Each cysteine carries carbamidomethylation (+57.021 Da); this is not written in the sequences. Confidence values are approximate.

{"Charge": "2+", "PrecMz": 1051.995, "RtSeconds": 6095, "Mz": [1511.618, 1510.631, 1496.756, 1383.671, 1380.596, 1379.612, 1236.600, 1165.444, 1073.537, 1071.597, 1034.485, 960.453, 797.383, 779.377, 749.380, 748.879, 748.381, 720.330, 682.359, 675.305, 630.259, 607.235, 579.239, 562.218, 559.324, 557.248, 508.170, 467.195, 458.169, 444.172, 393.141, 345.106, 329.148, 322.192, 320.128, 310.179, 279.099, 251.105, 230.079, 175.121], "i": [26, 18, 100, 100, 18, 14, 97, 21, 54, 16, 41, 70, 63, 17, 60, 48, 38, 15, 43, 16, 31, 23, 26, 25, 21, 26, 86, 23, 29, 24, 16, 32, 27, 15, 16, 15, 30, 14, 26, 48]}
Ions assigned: y5 (682.359), y6 +N(+0.98) (797.383), y7 +Y (960.453), y8 +I (1073.537), y9 +Y (1236.600), y10 +F (1383.671), y11 +L (1496.756), y11++ (748.879), b2 +YD (279.099), b3 +N (393.141), b4 +D (508.170), b5 +V (607.235), b6 +L (720.330), y6-H2O (779.377), a2 (251.105), internal-DN (230.079), internal-NDV (329.148), internal-DND (345.106), y11++ M+1 (749.380)
What it could be: {"YDNDVLFYIYN(+0.98)REYSK": "very high, 98%"}
Mods: deamidation on N11
Formula: C98H135N21O31
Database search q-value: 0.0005
Measured neutral mass: 2101.975 Da

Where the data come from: The sample was prepared from Bombyx mori. Experimental condition: material: whole animal; time: egg, freshly laid (white); stage: egg. Proteins were subjected to digestion with trypsin. Data were collected with HCD fragmentation on Orbitrap Exploris 480.